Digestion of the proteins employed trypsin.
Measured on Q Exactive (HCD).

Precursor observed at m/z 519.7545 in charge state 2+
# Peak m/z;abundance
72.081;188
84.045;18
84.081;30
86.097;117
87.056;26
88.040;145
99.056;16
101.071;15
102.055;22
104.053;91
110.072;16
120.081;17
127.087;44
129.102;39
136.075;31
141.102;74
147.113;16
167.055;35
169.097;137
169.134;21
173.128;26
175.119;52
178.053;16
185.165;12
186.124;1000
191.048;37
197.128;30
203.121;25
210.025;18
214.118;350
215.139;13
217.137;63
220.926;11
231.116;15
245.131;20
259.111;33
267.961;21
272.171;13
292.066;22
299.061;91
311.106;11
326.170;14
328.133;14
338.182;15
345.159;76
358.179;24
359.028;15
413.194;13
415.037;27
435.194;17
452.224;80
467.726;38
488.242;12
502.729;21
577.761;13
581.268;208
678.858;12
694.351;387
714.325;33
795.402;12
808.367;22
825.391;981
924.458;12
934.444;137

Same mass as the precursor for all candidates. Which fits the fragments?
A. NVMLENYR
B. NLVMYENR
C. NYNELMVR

Candidate A, NVMLENYR.

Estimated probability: 99%
Explained peaks:
y(1) 175.119
y(2) 338.182
y(3) 452.224
y(4) 581.268
y(5) 694.351
y(6) 825.391
y(7) 924.458
b(2) 214.118
b(3) 345.159
y(3)-NH3 435.194
y(6)-NH3 808.367
b(3)-NH3 328.133
a(1) 87.056
a(2) 186.124
internal VM-CO 203.121
internal ML-CO 217.137
internal VM 231.116
internal ML 245.131
immonium V 72.081
immonium E-H2O 84.045
immonium L/I 86.097
immonium E 102.055
immonium M 104.053
immonium Y 136.075